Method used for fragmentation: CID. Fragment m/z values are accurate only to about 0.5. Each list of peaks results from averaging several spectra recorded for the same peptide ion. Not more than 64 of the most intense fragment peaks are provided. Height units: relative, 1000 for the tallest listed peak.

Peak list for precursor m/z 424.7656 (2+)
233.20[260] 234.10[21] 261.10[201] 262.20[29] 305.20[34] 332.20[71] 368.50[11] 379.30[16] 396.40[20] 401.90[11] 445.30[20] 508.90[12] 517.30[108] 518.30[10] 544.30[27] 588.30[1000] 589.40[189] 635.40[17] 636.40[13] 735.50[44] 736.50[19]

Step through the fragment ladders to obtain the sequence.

At charge 2+, a precursor m/z of 424.7656 gives a neutral mass of 847.517 Da.

For the y series, read from the C-terminus and start from water plus a proton (19.018):
y(n) 305.20: +286.18 = an open gap
y(n) 517.30: +212.10 = a gap consistent with D + P, or L/I + V
y(n) 588.30: +71.00 = A
y(n) 735.50: +147.20 = F
Delta (MH+ - last y): 113.02 = L/I

Here is the b series, read from the N-terminus and starting from a proton (1.007):
b2 261.10: +260.09 = a gap consistent with E + M, or F + L/I, or L/I + M(+15.99), or P + Y
b3 332.20: +71.10 = A
b4 445.30: +113.10 = L/I
b5 544.30: +99.00 = V
What is left from the last b ion to MH+ less water: 286.21 = an open gap

Result: LFALV[gap 286.18], incomplete where a mass is shown. Each L may be isoleucine.

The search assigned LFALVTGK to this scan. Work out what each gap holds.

286.18 Da is TGK, whose residues add up to 286.164.
Its calculated mass is 847.517 Da, and the precursor gives 847.517.

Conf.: 0.99
Marked peaks: {"588.30": "y6", "233.20": "a2", "261.10": "b2", "589.40": "y6 iso1", "517.30": "y5", "332.20": "b3", "735.50": "y7", "305.20": "y3", "544.30": "b5", "445.30": "b4", "736.50": "y7 iso1", "518.30": "y5 iso1"}